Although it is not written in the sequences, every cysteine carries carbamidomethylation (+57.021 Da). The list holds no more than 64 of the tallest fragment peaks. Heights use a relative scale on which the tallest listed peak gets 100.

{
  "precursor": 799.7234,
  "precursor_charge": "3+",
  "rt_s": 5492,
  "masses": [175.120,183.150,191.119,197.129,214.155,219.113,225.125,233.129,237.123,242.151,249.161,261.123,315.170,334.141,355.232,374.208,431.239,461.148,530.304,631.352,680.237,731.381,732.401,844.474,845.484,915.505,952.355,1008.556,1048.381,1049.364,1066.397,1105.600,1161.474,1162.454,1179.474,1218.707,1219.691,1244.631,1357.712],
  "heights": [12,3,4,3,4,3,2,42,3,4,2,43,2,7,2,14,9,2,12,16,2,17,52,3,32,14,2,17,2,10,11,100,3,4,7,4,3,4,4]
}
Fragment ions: 175.120 is y1, 431.239 is y4, 530.304 is y5, 631.352 is y6, 732.401 is y7, 845.484 is y8, 1008.556 is y9, 1105.600 is y10, 1218.707 is y11, 219.113 is b2, 334.141 is b3, 680.237 is b6, 952.355 is b9, 1066.397 is b11, 1179.474 is b12, 1048.381 is b11-H2O, 1049.364 is b11-NH3, 1161.474 is b12-H2O, 1162.454 is b12-NH3, 191.119 is a2, 233.129 is internal-PY-CO, 261.123 is internal-PY, 315.170 is internal-TVN, 374.208 is internal-LPY, 461.148 is internal-CDAN
Proposed sequence: FADACDANSGGILPYITTVNAAR [99%]
Formula: C103H161N29O35S
Monoisotopic mass: 2396.1431 Da
Precursor error: +2.2 ppm
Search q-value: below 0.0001

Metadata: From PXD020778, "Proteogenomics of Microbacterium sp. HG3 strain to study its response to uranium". Taxonomy: Microbacterium sp. Sample conditions: strain: HG3. The proteins underwent trypsin digestion. Data were collected on Q Exactive HF.